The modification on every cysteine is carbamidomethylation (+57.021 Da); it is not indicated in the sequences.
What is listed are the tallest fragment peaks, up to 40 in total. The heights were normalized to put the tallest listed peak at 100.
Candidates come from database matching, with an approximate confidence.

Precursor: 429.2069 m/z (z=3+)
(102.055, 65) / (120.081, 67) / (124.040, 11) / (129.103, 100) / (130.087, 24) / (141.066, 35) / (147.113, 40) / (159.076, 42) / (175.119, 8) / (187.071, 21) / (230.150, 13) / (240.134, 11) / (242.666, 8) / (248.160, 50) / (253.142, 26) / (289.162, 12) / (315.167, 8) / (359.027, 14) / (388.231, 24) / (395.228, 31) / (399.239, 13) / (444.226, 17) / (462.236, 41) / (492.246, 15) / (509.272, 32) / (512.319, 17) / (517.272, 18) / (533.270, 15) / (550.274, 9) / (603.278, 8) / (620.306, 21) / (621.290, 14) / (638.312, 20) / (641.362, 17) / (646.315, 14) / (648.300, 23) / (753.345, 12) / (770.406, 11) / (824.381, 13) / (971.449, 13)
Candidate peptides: {"GEKFADENFTK": 0.99}
Modified residues: none; Molecular formula: C57H84N14O20; Precursor error: +0.2 ppm; Cleavages seen: 9 of 10; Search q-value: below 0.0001; Specificity: one end was not made by the enzyme
Labelled peaks:
147.11 y1
248.16 y2
395.23 y3
509.27 y4
638.31 y5
753.35 y6
824.38 y7
971.45 y8
550.27 y9^2
187.07 b2
315.17 b3
462.24 b4
533.27 b5
648.30 b6
129.10 y1-H2O
130.09 y1-NH3
230.15 y2-H2O
492.25 y4-NH3
620.31 y5-H2O
621.29 y5-NH3
444.23 b4-H2O
159.08 a2
102.06 E immonium
120.08 F immonium

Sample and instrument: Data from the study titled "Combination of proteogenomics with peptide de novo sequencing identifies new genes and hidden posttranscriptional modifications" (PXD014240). This sample is of Sordaria macrospora origin. Sample conditions: strain: R19027 (wild type); genotype: wild type; genome: PRJNA391581; material: mycelium; time: 7 days; medium: BMM liquid medium; method: trypsin digestion, pH 8. Proteolysis was carried out with trypsin.